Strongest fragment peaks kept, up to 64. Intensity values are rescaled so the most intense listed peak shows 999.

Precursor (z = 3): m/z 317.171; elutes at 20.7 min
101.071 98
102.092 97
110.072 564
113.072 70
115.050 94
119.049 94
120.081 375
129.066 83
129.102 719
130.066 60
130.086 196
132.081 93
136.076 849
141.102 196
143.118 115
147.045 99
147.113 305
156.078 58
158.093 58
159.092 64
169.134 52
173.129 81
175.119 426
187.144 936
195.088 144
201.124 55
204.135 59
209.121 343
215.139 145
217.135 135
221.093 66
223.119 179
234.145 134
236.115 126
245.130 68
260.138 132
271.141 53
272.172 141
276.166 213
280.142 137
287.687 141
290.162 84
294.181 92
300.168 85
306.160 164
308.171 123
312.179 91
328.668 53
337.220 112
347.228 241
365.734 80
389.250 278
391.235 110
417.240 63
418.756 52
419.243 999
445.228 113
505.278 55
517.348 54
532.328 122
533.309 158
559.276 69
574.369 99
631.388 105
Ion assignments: [(147.11, "y1 +K"), (294.18, "y2 +F"), (391.24, "y3 +P"), (505.28, "y4 +N"), (195.09, "b2 +HG"), (308.17, "b3 +L"), (445.23, "b4 +H"), (223.12, "b4(2+)"), (559.28, "b5 +N"), (280.14, "b5(2+)"), (328.67, "b6(2+) +P"), (129.10, "y1-18"), (130.09, "y1-17"), (290.16, "b3-18"), (110.07, "imm. H"), (120.08, "imm. F")]
Proposed sequence: HGLHNPFK
Confidence: almost certain, 99%
Modified residues: none
Chemical formula: C44H64N14O10
Theoretical neutral mass: 948.4930 Da
Intensity explained: 29%
Cleavages seen: 6 of 7
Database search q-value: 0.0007
Neutral mass: 948.491 Da

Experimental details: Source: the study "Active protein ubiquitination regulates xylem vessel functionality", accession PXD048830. Biological source: Arabidopsis thaliana. Experimental condition: material: seedling; treatment: dexamethasone (DEX); dose: 10 uM; time: 6 h; medium: Murashige and Skoog medium; extract: ubiquitin remnant (K-ε-GG) peptide immunoprecipitation. Digested with trypsin. Instrument: Q Exactive Plus; fragmentation: HCD.